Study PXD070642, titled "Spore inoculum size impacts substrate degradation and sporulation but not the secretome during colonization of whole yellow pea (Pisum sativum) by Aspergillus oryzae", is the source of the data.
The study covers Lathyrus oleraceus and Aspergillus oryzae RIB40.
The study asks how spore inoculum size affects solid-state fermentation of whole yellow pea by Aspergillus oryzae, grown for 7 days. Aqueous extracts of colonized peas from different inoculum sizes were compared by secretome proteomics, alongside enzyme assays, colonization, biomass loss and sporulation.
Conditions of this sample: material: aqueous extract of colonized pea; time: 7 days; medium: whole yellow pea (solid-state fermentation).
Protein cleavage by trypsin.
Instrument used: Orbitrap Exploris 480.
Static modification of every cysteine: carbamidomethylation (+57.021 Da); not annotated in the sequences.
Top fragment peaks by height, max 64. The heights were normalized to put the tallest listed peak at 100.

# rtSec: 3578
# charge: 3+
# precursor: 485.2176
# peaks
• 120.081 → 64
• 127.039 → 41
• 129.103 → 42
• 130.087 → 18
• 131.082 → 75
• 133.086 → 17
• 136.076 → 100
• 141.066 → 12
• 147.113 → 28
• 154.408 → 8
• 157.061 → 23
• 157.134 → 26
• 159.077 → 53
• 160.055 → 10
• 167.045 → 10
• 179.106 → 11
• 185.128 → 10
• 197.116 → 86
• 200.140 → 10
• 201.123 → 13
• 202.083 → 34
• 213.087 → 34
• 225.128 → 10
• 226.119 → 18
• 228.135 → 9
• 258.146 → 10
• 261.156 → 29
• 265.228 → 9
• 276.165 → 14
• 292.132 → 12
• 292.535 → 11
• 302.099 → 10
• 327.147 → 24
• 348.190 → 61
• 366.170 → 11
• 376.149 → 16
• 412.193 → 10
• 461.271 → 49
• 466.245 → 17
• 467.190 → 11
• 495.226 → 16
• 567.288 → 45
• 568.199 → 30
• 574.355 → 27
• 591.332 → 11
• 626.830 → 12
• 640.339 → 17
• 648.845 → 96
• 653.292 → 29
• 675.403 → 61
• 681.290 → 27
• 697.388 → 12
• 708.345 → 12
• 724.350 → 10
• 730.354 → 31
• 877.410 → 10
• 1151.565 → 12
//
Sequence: SNPDYFYTW[Trp->Kynurenin]TR
Chance of being right: 0.75
Close rivals: something else [0.25]
Marked peaks: 276.165 = y2 | 466.245 = y3 | 567.288 = y4 | 730.354 = y5 | 877.410 = y6 | 202.083 = b2 | 376.149 = int PDY | 120.081 = immonium F | 136.076 = immonium Y